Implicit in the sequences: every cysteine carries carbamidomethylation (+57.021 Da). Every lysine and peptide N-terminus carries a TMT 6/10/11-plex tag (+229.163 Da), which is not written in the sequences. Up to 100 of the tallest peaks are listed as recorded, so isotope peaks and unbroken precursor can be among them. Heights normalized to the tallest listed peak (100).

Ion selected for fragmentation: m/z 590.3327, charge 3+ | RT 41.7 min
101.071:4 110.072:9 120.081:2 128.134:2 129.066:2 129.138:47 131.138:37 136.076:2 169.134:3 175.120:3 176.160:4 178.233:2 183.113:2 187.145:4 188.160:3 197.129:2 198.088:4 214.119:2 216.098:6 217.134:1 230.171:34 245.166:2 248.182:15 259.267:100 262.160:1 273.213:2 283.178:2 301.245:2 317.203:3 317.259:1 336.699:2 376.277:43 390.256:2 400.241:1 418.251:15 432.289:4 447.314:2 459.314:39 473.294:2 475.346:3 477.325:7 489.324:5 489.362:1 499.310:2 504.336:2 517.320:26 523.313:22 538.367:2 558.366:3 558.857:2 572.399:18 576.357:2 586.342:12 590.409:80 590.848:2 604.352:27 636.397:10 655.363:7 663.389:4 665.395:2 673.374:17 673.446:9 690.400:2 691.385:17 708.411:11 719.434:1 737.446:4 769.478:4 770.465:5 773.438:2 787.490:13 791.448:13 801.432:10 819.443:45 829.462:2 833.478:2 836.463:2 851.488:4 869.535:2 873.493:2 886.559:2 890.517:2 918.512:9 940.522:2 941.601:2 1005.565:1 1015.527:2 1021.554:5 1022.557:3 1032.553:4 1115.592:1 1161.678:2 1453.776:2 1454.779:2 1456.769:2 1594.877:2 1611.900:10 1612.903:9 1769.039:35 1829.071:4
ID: STVSSQVNTLM[+15.9949]K, probability 0.99
PTMs: oxidation on M11
Monoisotopic mass: 1767.9806 Da
Error: -2.5 ppm
Explained intensity: 56%
Bond coverage: 11 of 11
Protein match: Xylose repressor (xylR, P94490)
Position in protein: 41-52
Taxon: Bacillus subtilis
Residues whose order the peaks leave open: none
Fragment annotation:
101.071 → Q immonium
128.134 → tag reporter
129.138 → tag reporter
131.138 → tag reporter
230.171 → intact tag
262.160 → y2^2+
317.203 → b1
376.277 → y1
390.256 → a2
400.241 → b2-18
418.251 → b2
459.314 → y2-64
489.324 → a3
499.310 → b3-18
517.320 → b3
523.313 → y2
572.399 → y3-64
576.357 → a4
586.342 → b4-18
604.352 → b4
636.397 → y3
663.389 → a5
673.374 → b5-18
673.446 → y4-64
691.385 → b5
719.434 → y4-18
737.446 → y4
787.490 → y5-64
791.448 → a6
801.432 → b6-18
819.443 → b6
833.478 → y5-18
851.488 → y5
886.559 → y6-64
890.517 → a7
918.512 → b7
1015.527 → b8-17
1032.553 → b8
1115.592 → b9-18

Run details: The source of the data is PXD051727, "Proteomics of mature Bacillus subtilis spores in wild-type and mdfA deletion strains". The sample was sourced from Bacillus subtilis PY79. Experimental condition: strain: PY79; material: mature spores; extract: high pH reversed-phase peptide fraction; fraction: 5. The proteins underwent trypsin digestion. The measurements were made on Orbitrap Fusion.